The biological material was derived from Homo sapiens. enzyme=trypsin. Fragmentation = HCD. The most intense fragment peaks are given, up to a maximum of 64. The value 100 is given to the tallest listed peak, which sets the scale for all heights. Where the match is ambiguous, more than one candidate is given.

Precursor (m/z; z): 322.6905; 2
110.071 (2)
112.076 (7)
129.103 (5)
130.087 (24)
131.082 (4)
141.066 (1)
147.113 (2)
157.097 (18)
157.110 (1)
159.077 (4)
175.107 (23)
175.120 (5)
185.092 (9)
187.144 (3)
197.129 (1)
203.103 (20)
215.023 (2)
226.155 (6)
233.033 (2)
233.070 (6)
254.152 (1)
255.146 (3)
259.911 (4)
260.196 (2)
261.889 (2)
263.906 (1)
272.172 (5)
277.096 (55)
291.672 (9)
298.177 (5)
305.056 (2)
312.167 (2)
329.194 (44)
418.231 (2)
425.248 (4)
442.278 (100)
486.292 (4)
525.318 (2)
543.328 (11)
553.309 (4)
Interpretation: TTLGPR
Certainty: secure, 99%
PTMs: none
Formula: C27H49N9O9
Theoretical neutral mass: 643.3653 Da
Error: +1.7 ppm
Bonds covered: 5 of 5
Source protein: T-complex protein 1 subunit eta (CCT7, Q99832)
Residues: 38-43
Organism: Homo sapiens
Observed mass: 643.366 Da
Order taken from the database: none
Identified fragments: 157.110 y1-H2O; 175.107 a2; 175.120 y1; 185.092 b2-H2O; 203.103 b2; 255.146 y2-NH3; 272.172 y2; 298.177 b3-H2O; 312.167 y3-NH3; 329.194 y3; 425.248 y4-NH3; 442.278 y4; 525.318 y5-H2O; 543.328 y5